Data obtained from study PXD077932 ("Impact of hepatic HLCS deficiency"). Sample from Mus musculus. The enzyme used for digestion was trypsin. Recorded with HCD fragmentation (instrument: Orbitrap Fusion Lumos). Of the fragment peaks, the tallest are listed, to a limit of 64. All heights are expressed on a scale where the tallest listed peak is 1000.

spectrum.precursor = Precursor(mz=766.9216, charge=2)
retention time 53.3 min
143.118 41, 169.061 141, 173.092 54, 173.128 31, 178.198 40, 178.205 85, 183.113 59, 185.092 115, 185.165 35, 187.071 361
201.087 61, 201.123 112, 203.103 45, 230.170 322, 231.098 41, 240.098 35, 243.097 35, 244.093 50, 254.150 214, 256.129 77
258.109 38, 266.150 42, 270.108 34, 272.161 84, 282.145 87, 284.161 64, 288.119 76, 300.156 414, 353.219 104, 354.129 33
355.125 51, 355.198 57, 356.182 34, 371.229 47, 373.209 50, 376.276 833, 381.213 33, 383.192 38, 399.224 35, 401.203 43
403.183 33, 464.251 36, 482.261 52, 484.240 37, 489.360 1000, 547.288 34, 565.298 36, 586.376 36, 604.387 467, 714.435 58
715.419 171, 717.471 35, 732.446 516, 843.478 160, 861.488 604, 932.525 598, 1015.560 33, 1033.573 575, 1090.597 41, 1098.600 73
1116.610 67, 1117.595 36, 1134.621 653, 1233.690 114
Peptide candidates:
  EGIVTTAEQDIK[TMT6plex] (firm)
Modifications: a TMT 6/10/11-plex tag on K12
Molecular formula: C63[13C]4H114N15[15N]O24
Calculated monoisotopic mass: 1531.8296 Da
Precursor mass error: -0.6 ppm
Bond coverage: 10 of 11
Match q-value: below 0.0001
Taxon: Mus musculus
Fragment annotation:
b2-H2O	169.061
internal TA	173.092
internal VT-CO	173.128
internal VT-H2O	183.113
internal TT-H2O	185.092
b2	187.071
internal AE	201.087
internal VT	201.123
internal TT	203.103
tag ion	230.170
internal EQ-H2O	240.098
internal QD	244.093
internal EQ	258.109
a3	272.161
b3-H2O	282.145
b3	300.156
a4	371.229
internal VTTA	373.209
y1	376.276
b4-H2O	381.213
b4	399.224
internal TTAE	403.183
b5-H2O	482.261
y2	489.360
y3-H2O	586.376
y3	604.387
y4-H2O	714.435
y4-NH3	715.419
y4	732.446
y5-H2O	843.478
y5	861.488
y6	932.525
y7-H2O	1015.560
y7	1033.573
y8-H2O	1116.610
y8-NH3	1117.595
y8	1134.621
y9	1233.690